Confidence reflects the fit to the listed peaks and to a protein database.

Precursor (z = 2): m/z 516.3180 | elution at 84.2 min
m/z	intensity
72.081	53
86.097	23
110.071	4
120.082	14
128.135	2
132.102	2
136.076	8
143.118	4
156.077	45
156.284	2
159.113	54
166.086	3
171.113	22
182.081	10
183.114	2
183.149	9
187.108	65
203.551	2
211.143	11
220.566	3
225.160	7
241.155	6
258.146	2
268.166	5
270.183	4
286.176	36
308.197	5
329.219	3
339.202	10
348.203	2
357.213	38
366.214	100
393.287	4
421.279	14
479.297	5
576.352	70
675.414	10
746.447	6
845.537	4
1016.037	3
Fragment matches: 156.077 is y1 +H, 366.214 is y3 +PL, 479.297 is y4 +L, 576.352 is y5 +P, 675.414 is y6 +V, 187.108 is b2 +SV, 286.176 is b3 +V, 357.213 is b4 +A, 348.203 is y3-18, 268.166 is b3-18, 339.202 is b4-18, 159.113 is a2, 329.219 is a4, 143.118 is int(VA-28), 171.113 is int(VA), 183.149 is int(PL-28), 211.143 is int(PL), 270.183 is int(VVA), 308.197 is int(PLP), 421.279 is int(PLPL), 72.081 is imm V, 86.097 is imm L/I, 110.071 is imm H
Possible sequences:
1. SVVAVPLPLH: near certain, 99%
Molecular formula: C49H82N12O12 | Theoretical neutral mass: 1030.6175 Da | Explained intensity: 88% | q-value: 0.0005 | Protein: Alpha-2-HS-glycoprotein (AHSG, P12763) | Taxon: Bos taurus | Precursor neutral mass: 1030.621 Da | Order not shown by the fragments: S1-V2, P8-L9

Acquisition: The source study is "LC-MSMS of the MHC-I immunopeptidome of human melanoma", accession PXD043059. The sample under study is from Homo sapiens. Experimental condition: extract: MHC class I immunoprecipitated peptides. Measurement was carried out with no protease digestion. Acquired on orbitrap.